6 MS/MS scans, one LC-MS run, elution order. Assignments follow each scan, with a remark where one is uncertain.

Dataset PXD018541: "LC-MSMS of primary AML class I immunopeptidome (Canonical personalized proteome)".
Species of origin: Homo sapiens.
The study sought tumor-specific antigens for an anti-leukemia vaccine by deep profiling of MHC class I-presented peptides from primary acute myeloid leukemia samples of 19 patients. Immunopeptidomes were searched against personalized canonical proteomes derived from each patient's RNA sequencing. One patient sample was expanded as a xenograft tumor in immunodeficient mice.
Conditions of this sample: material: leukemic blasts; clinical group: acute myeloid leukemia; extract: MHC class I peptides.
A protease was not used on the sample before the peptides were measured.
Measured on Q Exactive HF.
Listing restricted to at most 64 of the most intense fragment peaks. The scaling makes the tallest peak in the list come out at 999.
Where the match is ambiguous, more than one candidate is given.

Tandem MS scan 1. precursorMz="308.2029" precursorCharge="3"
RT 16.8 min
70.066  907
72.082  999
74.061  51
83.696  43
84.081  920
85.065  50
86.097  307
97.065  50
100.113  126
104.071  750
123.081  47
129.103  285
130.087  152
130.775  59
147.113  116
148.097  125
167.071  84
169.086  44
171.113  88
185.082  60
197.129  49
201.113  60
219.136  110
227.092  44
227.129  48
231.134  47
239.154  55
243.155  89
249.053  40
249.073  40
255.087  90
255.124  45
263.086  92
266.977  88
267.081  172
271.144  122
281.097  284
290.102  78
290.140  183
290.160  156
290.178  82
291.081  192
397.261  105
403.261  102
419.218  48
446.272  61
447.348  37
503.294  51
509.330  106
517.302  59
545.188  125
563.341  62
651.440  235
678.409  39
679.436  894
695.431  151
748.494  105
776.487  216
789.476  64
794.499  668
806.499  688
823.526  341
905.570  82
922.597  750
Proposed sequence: VPRRLGPK
Chance of being right: 0.75
Ion assignments:
  72.082 V immonium
  84.081 K-NH3 immonium
  70.066 P immonium
  679.436 b6
  922.597 prec
  806.499 y7-NH3
  823.526 y7
  86.097 L/I immonium
  129.103 y1-H2O
  651.440 a6
  776.487 b7
  130.087 y1-NH3
  147.113 y1
  509.330 b4
  748.494 a7
  74.061 y1^2+
  197.129 b2

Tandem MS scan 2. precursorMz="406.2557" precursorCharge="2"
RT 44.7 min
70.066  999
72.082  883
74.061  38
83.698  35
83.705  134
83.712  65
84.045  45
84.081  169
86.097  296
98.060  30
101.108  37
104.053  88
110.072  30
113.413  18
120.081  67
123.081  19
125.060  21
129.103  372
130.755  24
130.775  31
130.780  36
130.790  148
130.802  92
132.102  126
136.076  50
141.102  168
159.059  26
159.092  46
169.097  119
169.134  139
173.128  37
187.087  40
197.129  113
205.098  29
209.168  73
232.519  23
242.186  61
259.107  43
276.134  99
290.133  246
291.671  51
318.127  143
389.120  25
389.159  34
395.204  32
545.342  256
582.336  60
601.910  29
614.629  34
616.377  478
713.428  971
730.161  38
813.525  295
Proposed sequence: no confident match

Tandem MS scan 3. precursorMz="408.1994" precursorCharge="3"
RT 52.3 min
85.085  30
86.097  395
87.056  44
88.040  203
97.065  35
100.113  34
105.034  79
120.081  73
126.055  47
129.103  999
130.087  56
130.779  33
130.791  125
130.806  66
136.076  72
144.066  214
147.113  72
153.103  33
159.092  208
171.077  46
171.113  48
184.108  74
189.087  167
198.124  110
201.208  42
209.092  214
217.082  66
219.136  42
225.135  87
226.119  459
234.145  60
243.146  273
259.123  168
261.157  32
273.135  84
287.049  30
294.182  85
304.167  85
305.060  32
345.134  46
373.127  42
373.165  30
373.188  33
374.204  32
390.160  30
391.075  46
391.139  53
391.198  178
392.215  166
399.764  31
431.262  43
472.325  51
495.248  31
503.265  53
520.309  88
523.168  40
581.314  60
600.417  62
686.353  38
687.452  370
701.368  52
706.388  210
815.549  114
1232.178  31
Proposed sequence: DTNWWKGTSK
Chance of being right: 0.99
Ion assignments:
  129.103 y1-H2O
  706.388 y6
  88.040 a1
  189.087 a2
  392.215 y4
  520.309 y5
  147.113 y1
  217.082 b2
  234.145 y2
  130.087 y1-NH3
  87.056 N immonium
  374.204 y4-H2O
  495.248 y8-NH3^2+

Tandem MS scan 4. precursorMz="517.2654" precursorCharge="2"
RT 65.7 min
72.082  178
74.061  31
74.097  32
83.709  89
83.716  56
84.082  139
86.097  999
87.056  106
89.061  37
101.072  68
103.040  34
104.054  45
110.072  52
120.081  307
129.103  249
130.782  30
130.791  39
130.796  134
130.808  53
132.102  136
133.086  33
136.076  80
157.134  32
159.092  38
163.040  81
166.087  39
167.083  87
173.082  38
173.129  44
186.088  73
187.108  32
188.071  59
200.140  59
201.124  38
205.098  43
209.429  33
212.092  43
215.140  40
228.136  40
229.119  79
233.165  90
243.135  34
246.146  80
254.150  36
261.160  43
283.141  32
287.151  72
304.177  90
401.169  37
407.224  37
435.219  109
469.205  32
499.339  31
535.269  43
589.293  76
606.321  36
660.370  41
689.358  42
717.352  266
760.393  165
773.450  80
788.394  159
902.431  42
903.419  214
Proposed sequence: FRMPGQANL
Chance of being right: 0.95
Ion assignments:
  86.097 L/I immonium
  120.081 F immonium
  717.352 b6
  760.393 a7
  788.394 b7
  132.102 y1
  435.219 b3
  87.056 N immonium
  304.177 b2
  246.146 y2
  229.119 y2-NH3
  589.293 b5
  186.088 int GQ
  287.151 b2-NH3
  101.072 Q immonium
  104.054 M immonium
  689.358 a6
  902.431 b8
  228.136 y2-H2O
  407.224 a3
  283.141 int PGQ

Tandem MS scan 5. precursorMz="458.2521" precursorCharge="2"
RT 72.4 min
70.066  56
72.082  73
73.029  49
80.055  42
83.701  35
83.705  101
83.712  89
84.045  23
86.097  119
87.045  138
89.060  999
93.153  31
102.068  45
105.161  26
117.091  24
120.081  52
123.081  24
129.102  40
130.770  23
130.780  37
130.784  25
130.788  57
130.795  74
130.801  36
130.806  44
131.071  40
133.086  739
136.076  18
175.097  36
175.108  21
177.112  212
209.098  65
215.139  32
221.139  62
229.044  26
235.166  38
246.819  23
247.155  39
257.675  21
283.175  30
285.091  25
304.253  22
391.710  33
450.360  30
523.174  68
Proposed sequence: no confident match

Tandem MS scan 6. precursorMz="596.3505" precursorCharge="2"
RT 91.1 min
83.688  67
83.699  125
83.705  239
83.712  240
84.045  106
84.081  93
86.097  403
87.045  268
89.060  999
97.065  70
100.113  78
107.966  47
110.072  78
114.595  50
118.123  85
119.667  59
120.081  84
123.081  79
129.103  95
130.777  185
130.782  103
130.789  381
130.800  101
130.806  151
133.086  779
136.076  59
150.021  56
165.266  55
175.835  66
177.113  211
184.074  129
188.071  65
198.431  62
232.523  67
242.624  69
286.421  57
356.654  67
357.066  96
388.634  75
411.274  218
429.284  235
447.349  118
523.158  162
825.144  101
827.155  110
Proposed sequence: no reliable match